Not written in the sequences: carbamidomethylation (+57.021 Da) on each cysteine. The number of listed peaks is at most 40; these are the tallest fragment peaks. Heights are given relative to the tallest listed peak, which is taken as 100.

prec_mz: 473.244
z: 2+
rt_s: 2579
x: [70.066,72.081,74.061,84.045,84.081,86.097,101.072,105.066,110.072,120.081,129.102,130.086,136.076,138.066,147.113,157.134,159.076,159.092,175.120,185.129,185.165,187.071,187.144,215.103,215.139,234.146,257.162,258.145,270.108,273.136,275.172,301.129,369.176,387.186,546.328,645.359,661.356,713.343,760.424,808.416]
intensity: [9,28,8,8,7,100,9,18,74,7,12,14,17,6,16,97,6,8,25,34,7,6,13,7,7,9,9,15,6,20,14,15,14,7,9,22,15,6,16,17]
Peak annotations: 175.120 y1, 645.359 y5, 808.416 y6, 301.129 b2, 273.136 a2, 84.045 imm. E-H2O, 86.097 imm. L/I, 110.072 imm. H, 136.076 imm. Y
Best match: HYLEIDR [0.95]
Calculated monoisotopic mass: 944.4716 Da
Share of listed intensity explained: 40%
Bonds covered: 3 of 6
Protein: Phosphatidylinositol-3-phosphatase SAC1 (sacm-1l, Q93641)
Residues: 38-44
Organism: Caenorhabditis elegans
Order not fixed by the main ion series: L3-D6

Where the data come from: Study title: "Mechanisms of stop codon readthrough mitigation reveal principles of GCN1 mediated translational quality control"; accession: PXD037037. The study's record names Caenorhabditis elegans and Homo sapiens. Protein cleavage by trypsin. Run on Q Exactive HF, fragmented with HCD.